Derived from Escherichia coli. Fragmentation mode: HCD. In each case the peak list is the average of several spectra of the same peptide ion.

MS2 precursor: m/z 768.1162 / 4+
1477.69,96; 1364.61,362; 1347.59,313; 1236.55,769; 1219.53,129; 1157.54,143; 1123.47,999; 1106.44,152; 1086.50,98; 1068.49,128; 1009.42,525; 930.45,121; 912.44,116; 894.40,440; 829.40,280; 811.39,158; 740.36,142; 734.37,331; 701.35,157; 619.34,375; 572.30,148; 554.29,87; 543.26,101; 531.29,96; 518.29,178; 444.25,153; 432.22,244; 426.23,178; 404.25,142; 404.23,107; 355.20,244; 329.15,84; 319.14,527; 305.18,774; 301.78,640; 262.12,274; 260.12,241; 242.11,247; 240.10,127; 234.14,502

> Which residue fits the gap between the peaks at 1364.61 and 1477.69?
Peak-to-peak difference 113.08; matches leucine or isoleucine (L/I), residue mass 113.08.

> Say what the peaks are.
mz,ion
234.14,y2 +SK
305.18,y3 +A
404.25,y4 +V
518.29,y5 +N
619.34,y6 +T
734.37,y7 +D
894.40,y8 +C[+57.0215]
1009.42,y9 +D
1123.47,y10 +N
1236.55,y11 +L
1364.61,y12 +Q
1477.69,y13 +I
260.12,b3 +TAS
444.25,b5 +LA
572.30,b6 +Q
701.35,b7 +E
829.40,b9 +GA
930.45,b10 +T
1106.44,y10-NH3
1219.53,y11-NH3
1347.59,y12-NH3
242.11,b3-H2O
355.20,b4-H2O
426.23,b5-H2O
554.29,b6-H2O
740.36,b8-H2O
811.39,b9-H2O
912.44,b10-H2O
1086.50,b12-H2O
1157.54,b13-H2O
262.12,internal-FN
319.14,internal-GFN
329.15,internal-AQE
432.22,internal-GFNI

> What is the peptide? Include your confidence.
TASLAQEGATSSAVGFNIQLNDC[+57.0215]DTNVASK
Probability: 0.99